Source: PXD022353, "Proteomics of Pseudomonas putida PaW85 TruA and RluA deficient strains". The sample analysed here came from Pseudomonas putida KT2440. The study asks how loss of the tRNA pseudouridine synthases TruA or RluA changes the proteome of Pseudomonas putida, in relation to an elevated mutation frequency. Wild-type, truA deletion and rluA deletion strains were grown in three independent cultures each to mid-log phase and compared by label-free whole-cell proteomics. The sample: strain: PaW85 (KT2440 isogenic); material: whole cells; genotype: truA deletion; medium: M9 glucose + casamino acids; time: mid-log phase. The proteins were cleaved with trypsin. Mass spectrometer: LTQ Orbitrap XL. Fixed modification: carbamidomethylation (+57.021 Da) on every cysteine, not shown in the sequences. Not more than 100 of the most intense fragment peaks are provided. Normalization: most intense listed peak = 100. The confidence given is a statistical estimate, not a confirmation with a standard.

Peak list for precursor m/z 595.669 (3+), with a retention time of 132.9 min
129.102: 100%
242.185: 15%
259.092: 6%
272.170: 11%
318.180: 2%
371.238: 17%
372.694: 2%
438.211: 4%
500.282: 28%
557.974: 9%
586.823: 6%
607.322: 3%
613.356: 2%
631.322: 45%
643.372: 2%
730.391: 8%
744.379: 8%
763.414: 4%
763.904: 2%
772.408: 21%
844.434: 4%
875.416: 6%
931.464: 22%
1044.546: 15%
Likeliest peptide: LKEELKLSNVMEVPR [0.99]
Modified residues: none
Molecular formula: C78H137N21O24S
Share of listed intensity explained: 62%
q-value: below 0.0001
Precursor neutral mass: 1783.985 Da
Stretches of unproven order: E3-L5, P14-R15
Ion assignments: 631.322 is y5, 500.282 is y4, 931.464 is y8, 772.408 is y13²⁺, 371.238 is y3, 1044.546 is y9, 242.185 is b2, 272.170 is y2, 557.974 is y14³⁺, 730.391 is y6, 586.823 is y10²⁺, 259.092 is int. EE, 844.434 is y7, 763.904 is y13-NH3²⁺, 613.356 is b5